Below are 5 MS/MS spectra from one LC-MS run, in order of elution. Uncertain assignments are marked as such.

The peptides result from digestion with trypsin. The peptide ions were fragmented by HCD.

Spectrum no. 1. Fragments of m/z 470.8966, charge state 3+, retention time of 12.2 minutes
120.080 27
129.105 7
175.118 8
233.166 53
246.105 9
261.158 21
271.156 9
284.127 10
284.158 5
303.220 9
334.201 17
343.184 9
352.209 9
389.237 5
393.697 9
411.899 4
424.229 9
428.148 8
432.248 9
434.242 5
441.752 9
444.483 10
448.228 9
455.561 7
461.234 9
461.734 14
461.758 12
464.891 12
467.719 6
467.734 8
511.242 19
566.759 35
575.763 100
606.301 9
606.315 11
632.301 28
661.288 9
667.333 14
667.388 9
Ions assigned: none
Candidates: not identified
Neutral mass: 1409.668 Da

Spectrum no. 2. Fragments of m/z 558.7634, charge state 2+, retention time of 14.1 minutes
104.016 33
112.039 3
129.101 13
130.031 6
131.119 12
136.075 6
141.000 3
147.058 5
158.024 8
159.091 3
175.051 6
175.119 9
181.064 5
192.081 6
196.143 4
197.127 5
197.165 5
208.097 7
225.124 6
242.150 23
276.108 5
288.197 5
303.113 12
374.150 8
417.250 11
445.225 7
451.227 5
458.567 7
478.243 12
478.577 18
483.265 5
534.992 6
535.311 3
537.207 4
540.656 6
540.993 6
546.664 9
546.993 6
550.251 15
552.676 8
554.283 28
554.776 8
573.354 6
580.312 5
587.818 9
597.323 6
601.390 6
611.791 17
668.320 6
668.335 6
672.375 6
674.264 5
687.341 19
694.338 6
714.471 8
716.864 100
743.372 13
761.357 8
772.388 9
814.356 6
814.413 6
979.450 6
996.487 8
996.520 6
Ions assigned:
ion	m/z
y1	175.12
y3	417.25
y4	580.31
y5	743.37
y6	814.41
b2	303.11
b3	374.15
b4	537.21
a1	147.06
p-NH3++	550.25
imm Y	136.08
Candidates:
1) C(pam)QAYYELR (very low)
Neutral mass: 1115.512 Da

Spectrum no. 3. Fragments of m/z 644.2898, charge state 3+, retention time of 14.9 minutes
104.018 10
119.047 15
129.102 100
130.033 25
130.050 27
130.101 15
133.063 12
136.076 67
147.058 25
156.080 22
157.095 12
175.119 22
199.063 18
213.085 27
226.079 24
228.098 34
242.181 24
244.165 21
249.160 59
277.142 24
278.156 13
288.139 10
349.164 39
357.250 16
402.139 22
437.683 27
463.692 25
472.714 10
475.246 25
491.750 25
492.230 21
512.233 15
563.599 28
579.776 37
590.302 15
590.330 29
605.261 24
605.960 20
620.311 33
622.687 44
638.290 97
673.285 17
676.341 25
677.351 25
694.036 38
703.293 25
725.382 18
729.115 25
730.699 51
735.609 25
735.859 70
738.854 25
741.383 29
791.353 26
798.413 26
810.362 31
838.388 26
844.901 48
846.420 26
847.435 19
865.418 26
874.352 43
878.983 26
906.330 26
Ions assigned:
ion	m/z
y1	175.12
y2	349.16
y3	512.23
y6	874.35
y6++	437.68
b5	605.26
y6-CH4SO	810.36
p-H2O+++	638.29
imm Y	136.08
Candidates:
1) TPENYPNAGLTM(ox)NYC(pam)R (low)
Neutral mass: 1929.848 Da

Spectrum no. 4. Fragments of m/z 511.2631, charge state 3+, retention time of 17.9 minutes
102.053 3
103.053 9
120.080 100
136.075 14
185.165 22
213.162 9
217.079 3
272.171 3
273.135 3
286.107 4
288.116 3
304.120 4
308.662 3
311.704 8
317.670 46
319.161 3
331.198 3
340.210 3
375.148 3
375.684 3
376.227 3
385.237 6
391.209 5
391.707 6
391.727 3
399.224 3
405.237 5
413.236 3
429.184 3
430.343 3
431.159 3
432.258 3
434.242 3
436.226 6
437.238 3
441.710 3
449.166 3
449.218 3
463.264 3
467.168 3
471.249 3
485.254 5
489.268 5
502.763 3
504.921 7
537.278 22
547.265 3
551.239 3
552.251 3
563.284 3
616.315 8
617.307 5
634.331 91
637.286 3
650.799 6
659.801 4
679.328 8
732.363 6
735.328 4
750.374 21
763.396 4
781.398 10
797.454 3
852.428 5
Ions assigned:
ion	m/z
y3	436.23
y4	537.28
y5	634.33
y5++	317.67
y6	781.40
y6++	391.21
y7	852.43
y11++	659.80
b2	213.16
b3	376.23
b4	463.26
b6	679.33
b7	750.37
y5-H2O	616.32
y5-NH3	617.31
y5-H2O++	308.66
y6-H2O	763.40
y11-H2O++	650.80
b7-H2O	732.36
a2	185.17
p-H2O+++	504.92
imm F	120.08
imm Y	136.08
y6++ M+1	391.71
Candidates:
1) VLYSSEAFPTNFR picked at isotope +1 (high)
Monoisotopic mass: 1529.7514 Da | Backbone bonds with an ion: 8 of 12 | Neutral mass: 1530.767 Da (M+1 peak)

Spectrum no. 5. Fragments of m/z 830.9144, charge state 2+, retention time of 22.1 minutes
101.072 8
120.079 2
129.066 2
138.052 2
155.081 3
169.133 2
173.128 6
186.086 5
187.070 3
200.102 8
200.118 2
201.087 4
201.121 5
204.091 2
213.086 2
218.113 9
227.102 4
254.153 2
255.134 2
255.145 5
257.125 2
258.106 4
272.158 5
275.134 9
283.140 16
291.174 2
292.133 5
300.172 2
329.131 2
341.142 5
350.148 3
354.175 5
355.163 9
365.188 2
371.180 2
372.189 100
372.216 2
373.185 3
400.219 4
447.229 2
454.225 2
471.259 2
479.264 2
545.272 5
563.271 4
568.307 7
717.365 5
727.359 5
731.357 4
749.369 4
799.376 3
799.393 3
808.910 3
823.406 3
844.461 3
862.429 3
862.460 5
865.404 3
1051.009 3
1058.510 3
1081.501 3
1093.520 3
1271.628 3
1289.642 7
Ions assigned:
ion	m/z
y2	218.11
y3	275.13
y4	372.19
y5	471.26
y6	568.31
y8	799.38
b2	201.12
b3	272.16
b4	400.22
b6	749.37
b7	862.46
b9	1093.52
b11	1289.64
y2-H2O	200.10
y2-NH3	201.09
y3-H2O	257.13
y3-NH3	258.11
y4-H2O	354.18
y4-NH3	355.16
y5-NH3	454.23
y10-NH3	1081.50
b3-H2O	254.15
b5-H2O	545.27
b6-H2O	731.36
b11-H2O	1271.63
a2	173.13
internal PG	155.08
internal GQ	186.09
internal PGQ	283.14
internal WL	300.17
internal GC(pam)P	329.13
internal YW	350.15
internal PVPGQ	479.26
imm Q	101.07
Candidates:
1) SIAQYWLGC(pam)PVPGQA (medium)
Neutral mass: 1659.814 Da